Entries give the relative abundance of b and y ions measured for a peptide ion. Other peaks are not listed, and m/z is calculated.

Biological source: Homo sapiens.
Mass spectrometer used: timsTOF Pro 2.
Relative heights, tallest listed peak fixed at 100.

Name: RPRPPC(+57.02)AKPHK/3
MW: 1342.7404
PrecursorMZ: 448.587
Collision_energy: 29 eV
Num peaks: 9
255.163 38 y4++
410.262 84 b3
418.221 100 b7++
482.269 64 b8++
530.795 84 b9++
594.327 45 y10++
599.325 58 b10++
837.440 12 y7
963.531 29 b8

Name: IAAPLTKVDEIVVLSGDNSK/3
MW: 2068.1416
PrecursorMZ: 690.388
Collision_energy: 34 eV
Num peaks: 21
353.218 27 b4
463.215 8 y4
466.302 7 b5
519.795 7 b10++
520.236 26 y5
567.350 10 b6
576.337 51 b11++
607.268 76 y6
625.871 34 b12++
720.352 100 y7
794.513 27 b8
819.421 17 y8
907.499 21 y17++
918.489 28 y9
943.017 7 y18++
1031.573 8 y10
1038.583 36 b10
1151.667 7 b11
1250.735 30 b12
1275.643 17 y12
1374.711 7 y13

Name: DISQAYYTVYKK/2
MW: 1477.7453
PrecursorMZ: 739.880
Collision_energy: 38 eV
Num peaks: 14
229.118 76 b2
275.208 48 y2
316.150 65 b3
438.271 44 y3
444.209 77 b4
515.246 89 b5
537.340 39 y4
638.387 90 y5
678.309 29 b6
801.451 53 y6
964.514 100 y7
1035.551 51 y8
1163.609 20 y9
1250.642 78 y10

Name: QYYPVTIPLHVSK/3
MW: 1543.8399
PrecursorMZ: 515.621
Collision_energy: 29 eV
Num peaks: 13
333.213 19 y3
340.708 31 y6++
455.193 100 b3
470.272 73 y4
545.835 25 y10++
552.245 7 b4
583.356 25 y5
627.366 30 y11++
680.409 37 y6
793.493 7 y7
894.541 7 y8
993.609 37 y9
1075.582 16 b9

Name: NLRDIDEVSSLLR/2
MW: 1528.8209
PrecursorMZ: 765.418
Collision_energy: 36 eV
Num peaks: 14
384.235 21 b3
488.319 98 y4
499.262 41 b4
575.351 100 y5
674.420 80 y6
727.373 80 b6
803.462 84 y7
918.489 89 y8
955.484 43 b8
1031.573 18 y9
1129.548 48 b10
1146.600 38 y10
1242.632 39 b11
1355.717 93 b12